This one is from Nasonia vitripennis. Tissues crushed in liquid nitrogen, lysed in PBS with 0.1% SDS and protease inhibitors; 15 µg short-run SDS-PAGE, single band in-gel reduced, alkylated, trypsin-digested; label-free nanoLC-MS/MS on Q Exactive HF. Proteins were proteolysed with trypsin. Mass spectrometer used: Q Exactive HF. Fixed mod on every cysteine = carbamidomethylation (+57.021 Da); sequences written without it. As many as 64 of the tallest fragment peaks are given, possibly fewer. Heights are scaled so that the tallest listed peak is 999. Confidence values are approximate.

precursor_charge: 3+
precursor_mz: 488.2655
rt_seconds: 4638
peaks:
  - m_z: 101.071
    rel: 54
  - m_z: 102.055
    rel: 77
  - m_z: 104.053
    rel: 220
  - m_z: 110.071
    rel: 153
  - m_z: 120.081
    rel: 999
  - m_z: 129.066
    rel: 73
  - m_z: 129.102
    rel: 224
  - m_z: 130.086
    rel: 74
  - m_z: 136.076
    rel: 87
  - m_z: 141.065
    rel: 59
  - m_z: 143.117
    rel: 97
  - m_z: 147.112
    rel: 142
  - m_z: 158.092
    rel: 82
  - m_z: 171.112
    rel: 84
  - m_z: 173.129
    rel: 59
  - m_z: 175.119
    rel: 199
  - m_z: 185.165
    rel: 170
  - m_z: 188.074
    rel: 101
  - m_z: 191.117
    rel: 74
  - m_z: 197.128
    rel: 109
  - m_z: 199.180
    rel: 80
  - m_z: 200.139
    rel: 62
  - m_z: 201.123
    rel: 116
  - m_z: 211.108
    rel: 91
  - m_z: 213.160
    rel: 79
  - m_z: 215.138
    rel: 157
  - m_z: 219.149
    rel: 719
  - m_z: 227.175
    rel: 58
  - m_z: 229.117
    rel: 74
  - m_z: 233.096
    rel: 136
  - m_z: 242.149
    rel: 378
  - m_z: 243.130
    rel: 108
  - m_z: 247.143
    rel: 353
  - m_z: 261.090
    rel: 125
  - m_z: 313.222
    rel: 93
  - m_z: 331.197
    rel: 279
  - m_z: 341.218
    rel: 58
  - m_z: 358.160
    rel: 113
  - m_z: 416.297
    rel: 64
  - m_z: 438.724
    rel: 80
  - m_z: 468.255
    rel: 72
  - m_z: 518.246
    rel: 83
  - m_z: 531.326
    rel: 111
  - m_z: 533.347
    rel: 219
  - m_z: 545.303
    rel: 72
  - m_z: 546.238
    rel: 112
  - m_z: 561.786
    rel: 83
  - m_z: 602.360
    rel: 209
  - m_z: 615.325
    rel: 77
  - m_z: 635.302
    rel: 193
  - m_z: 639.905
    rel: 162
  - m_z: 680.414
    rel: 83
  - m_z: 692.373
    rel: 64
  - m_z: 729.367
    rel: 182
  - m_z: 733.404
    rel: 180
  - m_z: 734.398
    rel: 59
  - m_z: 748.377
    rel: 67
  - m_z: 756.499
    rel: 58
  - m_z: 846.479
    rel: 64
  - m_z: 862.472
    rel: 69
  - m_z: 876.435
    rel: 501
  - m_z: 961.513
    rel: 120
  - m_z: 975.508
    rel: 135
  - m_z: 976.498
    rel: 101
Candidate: AGLVFVFNFHPSK
Estimated probability: 0.99
Next best: none found
PTMs: none
Explained intensity: 39%
Backbone bonds with an ion: 10 of 12
Protein match: 1,4-alpha-glucan branching enzyme (100118463, A0A7M7H6I2)
Location: 614-626
Organism: Nasonia vitripennis
Order not fixed by the main ion series: A1-G2, P11-S12
Assignments:
101.07 → a2
110.07 → H immonium
120.08 → F immonium
129.07 → b2
129.10 → y1-18
130.09 → y1-17
147.11 → y1
242.15 → b3
313.22 → a4
331.20 → y3
341.22 → b4
438.72 → y7^2
468.26 → y4
561.79 → y9^2
615.33 → y5
729.37 → y6
876.44 → y7
975.51 → y8
Looks chimeric with: MELEDLMADIKR, charge 3, m/z 488.58; its peaks: y1 175.12, b2 261.09, y3 416.30, y4 531.33, y5 602.36, y6 733.40, y8 961.51